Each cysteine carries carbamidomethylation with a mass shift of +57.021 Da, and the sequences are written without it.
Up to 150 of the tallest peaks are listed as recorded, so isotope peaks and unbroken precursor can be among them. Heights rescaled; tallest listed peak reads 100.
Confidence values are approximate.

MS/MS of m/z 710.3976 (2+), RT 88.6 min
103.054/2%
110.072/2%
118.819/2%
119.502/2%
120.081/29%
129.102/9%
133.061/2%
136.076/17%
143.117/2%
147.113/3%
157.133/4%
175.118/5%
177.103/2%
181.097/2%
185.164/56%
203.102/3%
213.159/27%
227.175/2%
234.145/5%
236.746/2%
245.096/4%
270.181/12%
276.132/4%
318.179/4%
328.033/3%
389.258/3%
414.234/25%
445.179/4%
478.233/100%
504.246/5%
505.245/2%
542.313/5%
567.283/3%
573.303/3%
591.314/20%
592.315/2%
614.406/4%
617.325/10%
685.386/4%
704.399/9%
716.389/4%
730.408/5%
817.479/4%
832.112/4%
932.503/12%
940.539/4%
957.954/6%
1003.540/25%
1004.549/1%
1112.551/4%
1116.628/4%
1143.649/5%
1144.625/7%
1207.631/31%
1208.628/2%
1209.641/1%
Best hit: VLGFADLLLPM(ox)SK, 99%
Elemental formula: C66H110N14O18S
Monoisotopic mass: 1418.7843 Da
Precursor error: -2.6 ppm
Explained intensity: 75%
Neutral mass: 1418.781 Da
Peak assignments:
ion	m/z
y4	478.233
a2	185.164
y11	1207.631
imm. F	120.081
b2	213.159
y4-CH4SO	414.234
y9	1003.540
y5	591.314
b3	270.181
y8	932.503
y6	704.399
y1-H2O	129.102
y2	234.145
y7	817.479
int(GFA)	276.132
int(LGF)	318.179
b7	716.389
int(PM(ox))	245.096
y5-H2O	573.303
y1	147.113
y11 M+1	1208.628
int(LL)	227.175
y5 M+1	592.315
y9 M+1	1004.549
y11 M+2	1209.641

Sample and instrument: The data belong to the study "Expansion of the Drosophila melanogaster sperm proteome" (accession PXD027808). Organism of origin: Drosophila melanogaster. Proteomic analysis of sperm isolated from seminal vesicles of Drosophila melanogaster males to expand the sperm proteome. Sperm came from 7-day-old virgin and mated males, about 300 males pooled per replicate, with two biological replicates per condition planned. Sample conditions: strain: w1118; material: sperm from seminal vesicles; time: 7 days old; medium: cornmeal medium. Digestion was done with trypsin. Mass spectrometer: Q Exactive.